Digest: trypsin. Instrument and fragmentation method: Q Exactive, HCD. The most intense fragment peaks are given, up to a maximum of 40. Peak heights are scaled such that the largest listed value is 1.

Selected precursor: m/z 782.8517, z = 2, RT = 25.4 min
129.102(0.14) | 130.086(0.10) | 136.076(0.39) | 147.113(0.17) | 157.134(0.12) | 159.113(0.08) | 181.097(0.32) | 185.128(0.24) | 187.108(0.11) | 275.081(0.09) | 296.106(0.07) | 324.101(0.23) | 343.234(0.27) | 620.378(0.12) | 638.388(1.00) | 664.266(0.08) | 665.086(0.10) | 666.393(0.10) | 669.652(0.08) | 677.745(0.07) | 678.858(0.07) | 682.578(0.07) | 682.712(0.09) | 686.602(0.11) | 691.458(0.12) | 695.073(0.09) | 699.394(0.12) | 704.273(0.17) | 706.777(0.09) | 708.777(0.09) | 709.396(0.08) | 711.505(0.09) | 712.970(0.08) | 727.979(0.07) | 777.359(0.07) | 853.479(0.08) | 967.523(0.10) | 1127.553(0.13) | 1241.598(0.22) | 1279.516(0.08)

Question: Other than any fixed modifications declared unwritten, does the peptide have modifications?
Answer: Affirmative: carbamidomethylation on C2 and carbamidomethylation on C4.

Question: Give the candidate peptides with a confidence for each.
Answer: YC(cam)NC(cam)NSQPPTPVK 99%

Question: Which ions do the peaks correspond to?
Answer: y1-H2O+ (129.102), y1-NH3+ (130.086), imm Y (136.076), y1+ (147.113), internal C(cam)N (275.081), a2+ (296.106), b2+ (324.101), y3+ (343.234), y6-H2O+ (620.378), y6+ (638.388), y8+ (853.479), y9+ (967.523), y10+ (1127.553), y11+ (1241.598)